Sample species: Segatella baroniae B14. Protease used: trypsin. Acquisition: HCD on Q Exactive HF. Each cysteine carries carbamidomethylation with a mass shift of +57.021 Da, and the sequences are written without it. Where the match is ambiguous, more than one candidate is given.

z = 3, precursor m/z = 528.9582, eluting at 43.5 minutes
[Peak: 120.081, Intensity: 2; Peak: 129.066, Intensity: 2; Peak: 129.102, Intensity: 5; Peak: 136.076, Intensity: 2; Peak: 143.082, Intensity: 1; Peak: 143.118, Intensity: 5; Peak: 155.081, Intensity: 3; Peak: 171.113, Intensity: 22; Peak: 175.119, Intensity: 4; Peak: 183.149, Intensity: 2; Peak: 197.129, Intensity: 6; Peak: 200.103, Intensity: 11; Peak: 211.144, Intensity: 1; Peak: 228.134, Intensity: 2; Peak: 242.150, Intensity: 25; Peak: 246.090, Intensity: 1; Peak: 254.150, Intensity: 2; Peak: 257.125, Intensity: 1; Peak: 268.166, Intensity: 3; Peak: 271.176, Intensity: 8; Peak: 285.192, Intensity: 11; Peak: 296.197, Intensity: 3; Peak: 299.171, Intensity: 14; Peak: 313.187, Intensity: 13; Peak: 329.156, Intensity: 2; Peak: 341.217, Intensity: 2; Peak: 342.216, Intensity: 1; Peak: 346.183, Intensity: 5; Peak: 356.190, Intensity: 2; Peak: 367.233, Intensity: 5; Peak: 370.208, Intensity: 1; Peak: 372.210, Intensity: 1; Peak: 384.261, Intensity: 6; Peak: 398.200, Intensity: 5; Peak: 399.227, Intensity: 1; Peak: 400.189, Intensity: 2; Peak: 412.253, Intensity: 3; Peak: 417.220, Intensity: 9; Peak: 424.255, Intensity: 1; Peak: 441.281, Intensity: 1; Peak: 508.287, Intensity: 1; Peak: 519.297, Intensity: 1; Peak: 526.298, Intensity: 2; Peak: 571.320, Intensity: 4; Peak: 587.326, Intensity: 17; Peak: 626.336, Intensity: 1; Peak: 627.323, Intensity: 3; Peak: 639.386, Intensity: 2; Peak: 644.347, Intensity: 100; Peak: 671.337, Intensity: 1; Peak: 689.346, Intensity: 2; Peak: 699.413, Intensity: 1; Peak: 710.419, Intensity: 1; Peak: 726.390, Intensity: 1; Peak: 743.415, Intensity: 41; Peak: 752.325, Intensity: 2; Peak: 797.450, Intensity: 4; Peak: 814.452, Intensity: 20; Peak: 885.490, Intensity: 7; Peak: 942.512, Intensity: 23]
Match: no reliable match
Measured neutral mass: 1583.853 Da